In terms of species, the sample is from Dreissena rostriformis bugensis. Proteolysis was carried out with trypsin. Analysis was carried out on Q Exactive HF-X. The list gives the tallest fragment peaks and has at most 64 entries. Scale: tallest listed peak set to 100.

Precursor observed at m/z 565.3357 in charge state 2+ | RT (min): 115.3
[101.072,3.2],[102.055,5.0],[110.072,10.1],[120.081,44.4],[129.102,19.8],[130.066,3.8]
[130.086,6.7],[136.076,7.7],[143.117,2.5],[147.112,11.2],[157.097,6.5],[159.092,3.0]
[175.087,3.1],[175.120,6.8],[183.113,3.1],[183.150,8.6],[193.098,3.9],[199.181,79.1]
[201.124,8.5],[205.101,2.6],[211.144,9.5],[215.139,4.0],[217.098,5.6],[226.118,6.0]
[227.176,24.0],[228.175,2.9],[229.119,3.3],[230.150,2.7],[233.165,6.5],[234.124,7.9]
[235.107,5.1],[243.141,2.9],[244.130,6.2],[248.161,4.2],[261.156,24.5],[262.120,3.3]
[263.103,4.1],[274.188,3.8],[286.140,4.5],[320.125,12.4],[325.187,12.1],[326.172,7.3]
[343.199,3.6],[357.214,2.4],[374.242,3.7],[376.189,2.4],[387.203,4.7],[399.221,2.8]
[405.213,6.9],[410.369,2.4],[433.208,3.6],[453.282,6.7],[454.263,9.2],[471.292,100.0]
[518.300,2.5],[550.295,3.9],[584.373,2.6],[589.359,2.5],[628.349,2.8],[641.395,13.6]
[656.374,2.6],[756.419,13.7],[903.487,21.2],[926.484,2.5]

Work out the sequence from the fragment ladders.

Precursor m/z = 565.3357, charge = 2+, neutral mass = 1128.657 Da.

y ladder, read from the C-terminal end, beginning with water plus a proton (19.018):
y1 147.112: +128.094 = K
y2 261.156: +114.044 = N
y4 471.292: +210.136 = possibly L/I + P
y5 584.373: +113.081 = L/I
y6 641.395: +57.022 = G
y8 903.487: +262.092 = possibly D + F, or M + M
Subtract the last y ion from the whole peptide (MH+): 226.18 = perhaps L/I + L/I

The b ions, taken from the N-terminus, build up from a proton (1.007):
b2 227.176: +226.169 = perhaps L/I + L/I
b3 374.242: +147.066 = F
b ion 756.419: +382.177 = a gap, left open
Difference between MH+ less water and the last b ion: 355.23 = a gap, left open

Across the two ladders, b 374.242 to the complement of y 641.395: 115.03 = D
Across the two ladders, b 756.419 to the complement of y 471.292: 97.04 = P
Across the two ladders, b 756.419 to the complement of y 261.156: 113.10 = L/I

Reading, N- to C-terminus: [gap 226.169]FDGLPLNK (unresolved stretches are given as masses). Read L as L or I.

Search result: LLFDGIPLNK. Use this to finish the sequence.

226.169: LL, 226.168 by calculation
The whole peptide comes to 1128.654 Da, against 1128.657 measured.

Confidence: 0.99
Annotation: 471.292 y4, 199.181 a2, 120.081 F immonium, 261.156 y2, 227.176 b2, 903.487 y8, 129.102 y1-H2O, 756.419 b7, 641.395 y6, 320.125 internal FDG, 325.187 internal PLN, 147.112 y1, 211.144 internal IP, 454.263 y4-NH3, 183.150 internal IP-CO, 453.282 y4-H2O, 130.086 y1-NH3, 244.130 y2-NH3, 235.107 internal FD-CO, 286.140 internal DGI, 263.103 internal FD, 374.242 b3, 433.208 internal LFDG, 584.373 y5, 357.214 y3-NH3